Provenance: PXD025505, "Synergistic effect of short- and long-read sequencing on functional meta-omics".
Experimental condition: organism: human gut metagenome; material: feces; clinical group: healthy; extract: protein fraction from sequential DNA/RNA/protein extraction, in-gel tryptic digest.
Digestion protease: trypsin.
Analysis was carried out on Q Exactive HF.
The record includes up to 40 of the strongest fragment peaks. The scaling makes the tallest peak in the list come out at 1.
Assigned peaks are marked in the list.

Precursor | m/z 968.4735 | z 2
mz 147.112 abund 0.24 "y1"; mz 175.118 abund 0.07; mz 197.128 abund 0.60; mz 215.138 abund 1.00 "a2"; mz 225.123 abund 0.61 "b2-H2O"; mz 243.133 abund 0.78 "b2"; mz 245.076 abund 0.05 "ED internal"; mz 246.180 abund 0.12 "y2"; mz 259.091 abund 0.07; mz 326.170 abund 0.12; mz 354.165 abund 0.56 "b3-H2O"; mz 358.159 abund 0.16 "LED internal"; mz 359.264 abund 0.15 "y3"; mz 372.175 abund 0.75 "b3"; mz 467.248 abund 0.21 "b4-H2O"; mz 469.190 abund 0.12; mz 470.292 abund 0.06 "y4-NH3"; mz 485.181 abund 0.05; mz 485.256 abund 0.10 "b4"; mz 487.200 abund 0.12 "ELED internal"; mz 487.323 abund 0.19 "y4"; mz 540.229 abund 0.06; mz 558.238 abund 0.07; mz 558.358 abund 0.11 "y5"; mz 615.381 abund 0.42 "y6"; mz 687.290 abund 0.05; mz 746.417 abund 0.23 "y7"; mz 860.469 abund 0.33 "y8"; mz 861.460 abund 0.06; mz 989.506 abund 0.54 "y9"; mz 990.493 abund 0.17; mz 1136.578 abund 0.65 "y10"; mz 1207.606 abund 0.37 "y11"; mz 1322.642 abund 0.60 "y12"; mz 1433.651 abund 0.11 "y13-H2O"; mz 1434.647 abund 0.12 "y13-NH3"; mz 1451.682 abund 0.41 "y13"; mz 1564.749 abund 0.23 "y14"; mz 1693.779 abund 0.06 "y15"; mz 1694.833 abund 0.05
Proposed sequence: EIELEDAFENMGAQLVK (more likely than not, 65%); EIELEDAFENMGAQIVK (less likely, 30%)
I/L variants: identical fragment masses.
Precursor neutral mass: 1934.932 Da